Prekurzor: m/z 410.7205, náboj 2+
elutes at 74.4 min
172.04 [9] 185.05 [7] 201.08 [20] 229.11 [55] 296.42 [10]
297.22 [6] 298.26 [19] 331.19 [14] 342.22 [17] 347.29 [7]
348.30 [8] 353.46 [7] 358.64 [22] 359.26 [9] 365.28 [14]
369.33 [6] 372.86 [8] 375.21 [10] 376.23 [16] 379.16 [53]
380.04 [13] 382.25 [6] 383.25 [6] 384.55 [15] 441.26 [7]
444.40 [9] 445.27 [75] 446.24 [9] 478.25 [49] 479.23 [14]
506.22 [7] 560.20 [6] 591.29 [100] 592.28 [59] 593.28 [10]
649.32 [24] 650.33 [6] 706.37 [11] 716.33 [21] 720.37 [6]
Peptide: NGGFFLR(+10.01)
Confidence in the match: confident
PTMs: a heavy SILAC label on R7 | Formula: C32[13C]6H55N7[15N]4O9 | Calculated monoisotopic mass: 819.4267 Da | Mass error: -0.3 ppm | Backbone bonds with an ion: 6 of 6 | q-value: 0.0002 | Source protein: Fibroblast growth factor 2 (FGF2, P09038) | Protein positions: 169-175 | Species: Homo sapiens | Measured neutral mass: 819.426 Da
Ions assigned:
mz,ion
172.04,b2
185.05,y1
201.08,a3
229.11,b3
298.26,y2
376.23,b4
445.27,y3
446.24,y3 isotope
506.22,b5-NH3
649.32,y5
650.33,y5 isotope
706.37,y6

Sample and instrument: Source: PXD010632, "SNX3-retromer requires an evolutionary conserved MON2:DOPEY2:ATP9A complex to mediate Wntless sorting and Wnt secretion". The sample derives from Homo sapiens. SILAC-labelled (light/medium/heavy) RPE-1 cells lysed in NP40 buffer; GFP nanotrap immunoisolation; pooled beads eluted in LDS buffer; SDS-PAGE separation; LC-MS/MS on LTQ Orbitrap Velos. For digestion, trypsin was used. Acquired on LTQ Orbitrap Velos with CID. Fragment masses are of low resolution, good to about 0.5 m/z.